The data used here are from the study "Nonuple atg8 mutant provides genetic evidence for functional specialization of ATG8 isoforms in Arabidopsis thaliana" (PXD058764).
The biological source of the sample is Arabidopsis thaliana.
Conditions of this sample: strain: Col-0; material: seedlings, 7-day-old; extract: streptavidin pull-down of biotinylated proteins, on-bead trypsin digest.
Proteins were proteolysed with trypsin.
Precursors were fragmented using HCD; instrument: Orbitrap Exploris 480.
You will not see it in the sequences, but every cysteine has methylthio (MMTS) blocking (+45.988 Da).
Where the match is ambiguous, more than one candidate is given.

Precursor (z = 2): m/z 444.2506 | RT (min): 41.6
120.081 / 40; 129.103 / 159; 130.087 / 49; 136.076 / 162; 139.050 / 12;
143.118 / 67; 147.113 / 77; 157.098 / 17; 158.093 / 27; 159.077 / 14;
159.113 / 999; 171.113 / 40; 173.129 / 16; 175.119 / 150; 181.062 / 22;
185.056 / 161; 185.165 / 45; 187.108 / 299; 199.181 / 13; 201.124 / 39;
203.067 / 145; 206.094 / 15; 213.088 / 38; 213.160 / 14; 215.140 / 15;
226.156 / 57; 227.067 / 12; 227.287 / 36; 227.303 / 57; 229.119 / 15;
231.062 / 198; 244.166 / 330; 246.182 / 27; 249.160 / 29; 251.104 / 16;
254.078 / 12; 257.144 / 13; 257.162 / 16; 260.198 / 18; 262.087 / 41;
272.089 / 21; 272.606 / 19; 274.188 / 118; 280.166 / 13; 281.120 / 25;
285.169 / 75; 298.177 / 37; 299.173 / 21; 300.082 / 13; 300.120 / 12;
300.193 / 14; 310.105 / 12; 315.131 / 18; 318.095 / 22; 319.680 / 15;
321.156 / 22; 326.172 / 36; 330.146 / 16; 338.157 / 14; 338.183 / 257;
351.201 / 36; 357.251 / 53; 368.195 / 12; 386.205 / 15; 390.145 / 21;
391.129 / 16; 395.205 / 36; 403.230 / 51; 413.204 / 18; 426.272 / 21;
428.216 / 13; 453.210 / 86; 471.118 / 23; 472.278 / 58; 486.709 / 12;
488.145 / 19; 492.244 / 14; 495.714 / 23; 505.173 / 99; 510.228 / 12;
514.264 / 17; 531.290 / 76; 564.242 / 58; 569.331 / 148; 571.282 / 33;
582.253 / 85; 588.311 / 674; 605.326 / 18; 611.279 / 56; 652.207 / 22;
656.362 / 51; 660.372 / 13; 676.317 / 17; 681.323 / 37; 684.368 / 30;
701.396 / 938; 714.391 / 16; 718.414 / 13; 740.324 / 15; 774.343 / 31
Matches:
#1 SVLGQEVR 99%
Modified residues: none; Calculated monoisotopic mass: 886.4872 Da; Share of listed intensity explained: 52%; Bond coverage: 6 of 7; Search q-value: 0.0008; Measured neutral mass: 886.487 Da
Identified fragments: LG-28 internal at 143.118, y1-17 at 158.093, a2 at 159.113, LG internal at 171.113, y1 at 175.119, VL-28 internal at 185.165, b2 at 187.108, EV-28 internal at 201.124, VL internal at 213.160, EV internal at 229.119, y4-18^2 at 257.144, y2-17 at 257.162, y2 at 274.188, LGQ internal at 299.173, b3 at 300.193, GQE internal at 315.131, y6^2 at 351.201, y3-17 at 386.205, y3 at 403.230, LGQE internal at 428.216, y4-17 at 514.264, y4 at 531.290, y5-17 at 571.282, y5 at 588.311, y6-17 at 684.368, y6 at 701.396